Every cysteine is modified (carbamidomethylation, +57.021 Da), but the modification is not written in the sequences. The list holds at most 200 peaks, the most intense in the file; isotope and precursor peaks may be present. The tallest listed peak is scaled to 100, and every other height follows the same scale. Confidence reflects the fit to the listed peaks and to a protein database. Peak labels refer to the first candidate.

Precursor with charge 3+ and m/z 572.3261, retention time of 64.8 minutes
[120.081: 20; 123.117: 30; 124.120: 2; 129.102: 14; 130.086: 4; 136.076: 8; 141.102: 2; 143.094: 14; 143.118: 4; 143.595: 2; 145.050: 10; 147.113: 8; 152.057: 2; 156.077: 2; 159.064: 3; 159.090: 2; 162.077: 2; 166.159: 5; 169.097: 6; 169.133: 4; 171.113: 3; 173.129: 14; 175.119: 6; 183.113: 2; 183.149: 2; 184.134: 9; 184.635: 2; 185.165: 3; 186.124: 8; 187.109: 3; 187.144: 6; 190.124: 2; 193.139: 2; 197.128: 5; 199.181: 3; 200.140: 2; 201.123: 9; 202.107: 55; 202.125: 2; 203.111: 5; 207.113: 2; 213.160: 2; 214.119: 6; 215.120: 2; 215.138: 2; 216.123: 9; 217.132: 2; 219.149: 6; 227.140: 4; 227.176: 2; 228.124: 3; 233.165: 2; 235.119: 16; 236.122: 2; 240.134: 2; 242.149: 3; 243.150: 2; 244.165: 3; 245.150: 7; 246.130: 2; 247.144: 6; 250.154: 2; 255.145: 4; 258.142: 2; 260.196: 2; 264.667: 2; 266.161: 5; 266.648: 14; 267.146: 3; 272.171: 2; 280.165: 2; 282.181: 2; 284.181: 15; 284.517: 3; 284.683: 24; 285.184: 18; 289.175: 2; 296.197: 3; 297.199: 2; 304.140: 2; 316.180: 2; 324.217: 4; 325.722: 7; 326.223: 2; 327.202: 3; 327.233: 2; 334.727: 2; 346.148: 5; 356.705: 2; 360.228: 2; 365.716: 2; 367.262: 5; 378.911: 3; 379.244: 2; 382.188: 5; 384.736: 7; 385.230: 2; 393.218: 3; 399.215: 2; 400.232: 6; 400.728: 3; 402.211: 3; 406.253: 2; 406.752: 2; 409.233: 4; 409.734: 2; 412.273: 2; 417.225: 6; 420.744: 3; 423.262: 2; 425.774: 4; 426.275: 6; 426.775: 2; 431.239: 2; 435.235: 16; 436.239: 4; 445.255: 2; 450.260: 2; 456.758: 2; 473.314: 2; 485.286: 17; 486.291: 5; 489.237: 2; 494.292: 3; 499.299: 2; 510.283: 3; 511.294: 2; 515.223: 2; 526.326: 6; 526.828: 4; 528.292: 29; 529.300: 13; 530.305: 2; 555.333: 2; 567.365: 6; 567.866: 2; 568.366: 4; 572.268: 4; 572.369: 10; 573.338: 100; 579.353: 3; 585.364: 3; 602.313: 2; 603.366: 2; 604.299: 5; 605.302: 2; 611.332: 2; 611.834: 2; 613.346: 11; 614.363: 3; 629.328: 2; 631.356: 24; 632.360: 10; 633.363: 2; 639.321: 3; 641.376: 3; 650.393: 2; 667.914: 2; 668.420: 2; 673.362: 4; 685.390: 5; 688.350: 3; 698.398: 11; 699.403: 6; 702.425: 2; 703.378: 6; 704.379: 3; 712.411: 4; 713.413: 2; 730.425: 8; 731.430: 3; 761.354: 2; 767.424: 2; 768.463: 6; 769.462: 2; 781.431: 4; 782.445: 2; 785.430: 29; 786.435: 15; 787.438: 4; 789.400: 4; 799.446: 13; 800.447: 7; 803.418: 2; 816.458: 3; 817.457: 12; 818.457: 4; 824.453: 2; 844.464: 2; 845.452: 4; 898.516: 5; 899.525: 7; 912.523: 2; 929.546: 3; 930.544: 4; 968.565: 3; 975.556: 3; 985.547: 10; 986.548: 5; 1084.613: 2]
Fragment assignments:
120.081,imm F
129.102,y1-H2O
130.086,y1-NH3
147.113,y1
216.123,y3++
235.119,b2
236.122,b2 isotope
266.161,y2-H2O
266.648,b5++
267.146,b5++ isotope
296.197,internal PVV
304.140,b3-H2O
316.180,b6++
365.716,b7++
382.188,internal PFH
393.218,y7++
409.233,b8++
409.734,b8++ isotope
417.225,b4-H2O
431.239,y3
435.235,b4
436.239,b4 isotope
494.292,y14+++
510.283,y4-H2O
528.292,y4
603.366,a6
613.346,b6-H2O
631.356,b6
632.360,b6 isotope
633.363,b6 2nd isotope
641.376,y5
698.398,y6
699.403,y6 isotope
702.425,a7
712.411,b7-H2O
713.413,b7-H2O isotope
730.425,b7
731.430,b7 isotope
767.424,y7-H2O
785.430,y7
786.435,y7 isotope
787.438,y7 2nd isotope
799.446,b8-H2O
800.447,b8-H2O isotope
817.457,b8
818.457,b8 isotope
898.516,y8
912.523,b9-H2O
930.544,b9
985.547,y9
986.548,y9 isotope
1084.613,y10
Hits:
1) HPSLPVVSISGLPFHK (confidence 0.99)
Modified residues: none; Molecular formula: C81H127N21O20; Bond coverage: 12 of 15; From protein: G-rich sequence factor 1 (Esi_0003_0002, D7FVS6); Protein's organism: Ectocarpus siliculosus

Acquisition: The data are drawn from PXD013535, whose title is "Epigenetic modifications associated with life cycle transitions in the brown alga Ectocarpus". Species: Ectocarpus siliculosus. Recorded for this sample: strain: Ec32; material: histones from isolated nuclei; extract: acid-extracted histones, SDS-PAGE gel band, protease digest. The protein sample was treated with trypsin for digestion. MS/MS on Q Exactive HF-X, fragmentation by HCD.